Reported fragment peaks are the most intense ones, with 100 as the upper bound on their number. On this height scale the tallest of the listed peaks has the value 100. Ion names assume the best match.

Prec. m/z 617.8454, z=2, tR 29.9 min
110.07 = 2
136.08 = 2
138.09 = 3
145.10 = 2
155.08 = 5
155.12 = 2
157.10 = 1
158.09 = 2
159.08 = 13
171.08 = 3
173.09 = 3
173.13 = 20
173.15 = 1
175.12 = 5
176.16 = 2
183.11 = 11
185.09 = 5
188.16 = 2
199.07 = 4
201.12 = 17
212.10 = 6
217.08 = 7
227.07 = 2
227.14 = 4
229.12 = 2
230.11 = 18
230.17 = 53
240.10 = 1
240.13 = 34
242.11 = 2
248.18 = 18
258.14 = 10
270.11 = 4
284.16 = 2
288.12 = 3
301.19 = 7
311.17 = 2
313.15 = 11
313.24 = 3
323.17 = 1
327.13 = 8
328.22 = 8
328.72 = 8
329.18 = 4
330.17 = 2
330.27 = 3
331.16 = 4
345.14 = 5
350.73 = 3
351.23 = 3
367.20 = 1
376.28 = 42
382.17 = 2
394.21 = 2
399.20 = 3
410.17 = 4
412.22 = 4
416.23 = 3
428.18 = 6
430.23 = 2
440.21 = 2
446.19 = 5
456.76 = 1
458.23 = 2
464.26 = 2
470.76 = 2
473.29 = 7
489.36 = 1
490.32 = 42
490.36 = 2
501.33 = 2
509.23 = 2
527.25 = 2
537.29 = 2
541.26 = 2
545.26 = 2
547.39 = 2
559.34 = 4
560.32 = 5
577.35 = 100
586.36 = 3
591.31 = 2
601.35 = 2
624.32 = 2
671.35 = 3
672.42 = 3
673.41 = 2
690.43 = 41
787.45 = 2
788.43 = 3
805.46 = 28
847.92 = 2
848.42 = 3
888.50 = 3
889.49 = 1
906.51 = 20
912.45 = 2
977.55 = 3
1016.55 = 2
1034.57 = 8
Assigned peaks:
m/z 376.28: y1 +K[TMT6plex]
m/z 490.32: y2 +N
m/z 577.35: y3 +S
m/z 690.43: y4 +L
m/z 805.46: y5 +D
m/z 906.51: y6 +T
m/z 977.55: y7 +A
m/z 1034.57: y8 +G
m/z 201.12: b2 +VT
m/z 258.14: b3 +G
m/z 329.18: b4 +A
m/z 430.23: b5 +T
m/z 545.26: b6 +D
m/z 473.29: y2-NH3
m/z 559.34: y3-H2O
m/z 560.32: y3-NH3
m/z 672.42: y4-H2O
m/z 673.41: y4-NH3
m/z 787.45: y5-H2O
m/z 788.43: y5-NH3
m/z 888.50: y6-H2O
m/z 889.49: y6-NH3
m/z 1016.55: y8-H2O
m/z 183.11: b2-H2O
m/z 240.13: b3-H2O
m/z 311.17: b4-H2O
m/z 412.22: b5-H2O
m/z 527.25: b6-H2O
m/z 173.13: a2
m/z 301.19: a4
m/z 145.10: int AT-CO
m/z 155.08: int AT-H2O
m/z 159.08: int TG
m/z 173.09: int AT
m/z 199.07: int TD-H2O
m/z 212.10: int TGA-H2O
m/z 217.08: int TD
m/z 229.12: int DL
m/z 230.11: int TGA
m/z 270.11: int ATD-H2O
m/z 288.12: int ATD
m/z 330.17: int TDL
m/z 331.16: int TGAT
m/z 345.14: int GATD
m/z 230.17: tag ion
Shortlist: {"VTGATDLSNK[TMT6plex]": 0.99}
Modifications: a TMT 6/10/11-plex tag on K10 | Error: -0.4 ppm | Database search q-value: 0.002 | Measured neutral mass: 1233.676 Da

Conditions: The digest was prepared with trypsin.